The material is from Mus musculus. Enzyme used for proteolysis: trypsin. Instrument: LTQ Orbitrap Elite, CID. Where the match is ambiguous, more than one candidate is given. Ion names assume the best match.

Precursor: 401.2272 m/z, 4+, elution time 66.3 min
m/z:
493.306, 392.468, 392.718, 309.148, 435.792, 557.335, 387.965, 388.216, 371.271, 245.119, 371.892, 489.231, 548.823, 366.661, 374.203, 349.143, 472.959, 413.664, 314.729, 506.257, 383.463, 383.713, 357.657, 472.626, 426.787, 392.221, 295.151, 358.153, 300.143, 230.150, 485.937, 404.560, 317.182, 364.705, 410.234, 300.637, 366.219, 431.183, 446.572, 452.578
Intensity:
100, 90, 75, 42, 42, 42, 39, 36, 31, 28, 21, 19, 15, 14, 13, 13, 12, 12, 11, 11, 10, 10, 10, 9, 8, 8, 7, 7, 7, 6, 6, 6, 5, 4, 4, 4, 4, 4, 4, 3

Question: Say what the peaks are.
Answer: b2 230.150 | b5 2+ 245.119 | b6-H2O 2+ 300.143 | b6-NH3 2+ 300.637 | b6 2+ 309.148 | y5 2+ 314.729 | b3 317.182 | b7-H2O 2+ 357.657 | b7 2+ 366.661 | y6 2+ 371.271 | y9 3+ 371.892 | b4 374.203 | y10 3+ 410.234 | y7-H2O 2+ 426.787 | b8 2+ 431.183 | y7 2+ 435.792 | b13 3+ 485.937 | b5 489.231 | y8 2+ 493.306 | y9-NH3 2+ 548.823 | y9 2+ 557.335

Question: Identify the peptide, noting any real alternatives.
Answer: KTSGN(deam)QDEILVIRK, probability 0.98